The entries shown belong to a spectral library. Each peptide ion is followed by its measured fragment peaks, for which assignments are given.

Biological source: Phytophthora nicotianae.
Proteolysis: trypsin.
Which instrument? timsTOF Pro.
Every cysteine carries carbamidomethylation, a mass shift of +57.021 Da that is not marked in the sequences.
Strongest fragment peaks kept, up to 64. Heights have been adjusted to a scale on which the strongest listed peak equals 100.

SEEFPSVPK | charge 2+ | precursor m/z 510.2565
217.085 3 b2
226.157 2 y2-H2O
244.173 17
266.157 2
304.173 2
346.124 9 b3
347.156 2
406.180 2
410.704 2
413.223 3
430.269 9 y4
431.229 4 internal-FPSV
443.192 5
458.201 2
471.762 2
493.202 3 b4
500.762 2
514.273 3
524.260 2
527.321 57 y5
532.289 6
533.248 11
541.264 3
542.264 9
557.360 2
560.281 7
589.231 2
590.837 2
601.276 2
605.340 2
649.285 2
656.369 2 y6-H2O
659.282 3 b6-H2O
661.399 2
674.389 49 y6
677.373 3
678.328 4
718.424 3
735.303 11
744.363 2
748.368 2
759.333 2
774.316 2
776.374 4
785.420 17 y7-H2O
789.459 3
792.332 89
803.433 100 y7
816.383 2
819.499 3
833.472 2
849.434 3
851.432 2
869.389 2
873.423 2
905.416 21
911.645 2
914.466 6 y8-H2O
916.372 2
932.485 4 y8
983.500 3
1019.538 4
1121.548 5
1607.066 3
Assignment confidence: almost certain

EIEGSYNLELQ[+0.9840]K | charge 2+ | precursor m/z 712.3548
215.141 8 a2
243.135 3 b2
258.150 3
274.104 2 internal-EGS
326.173 3
354.167 5 b3-H2O
372.181 5 b3
388.253 2
389.249 9 y3
391.205 2
411.191 3 b4-H2O
445.739 3 y7-H2O++
454.739 3 y7++
455.238 4
470.225 4
480.216 7
498.223 9 b5-H2O
518.277 22 y4
533.200 4
534.189 2
553.312 2
583.279 2
615.289 3
630.384 3
631.367 17 y5
633.324 3
643.276 4
646.288 4
647.307 2
651.302 2
665.296 2
680.357 3
694.853 5
704.349 5
714.382 2
728.393 6 y6-NH3
745.410 35 y6
747.359 2
756.382 2
757.333 8
758.302 2
775.328 2 b7-H2O
776.334 5
793.333 6 b7
888.409 8 b8-H2O
889.396 2 b8-NH3
891.443 3 y7-NH3
906.422 3 b8
908.478 37 y7
995.511 32 y8
1018.456 4 b9-NH3
1033.550 11
1035.506 10 y9-NH3
1036.472 2
1052.532 73 y9
1141.528 2
1148.556 2 b10
1163.568 25 y10-H2O
1181.579 100 y10
1294.666 5 y11
1309.612 5
1387.695 11
1405.667 4
1423.688 34
Assignment confidence: almost certain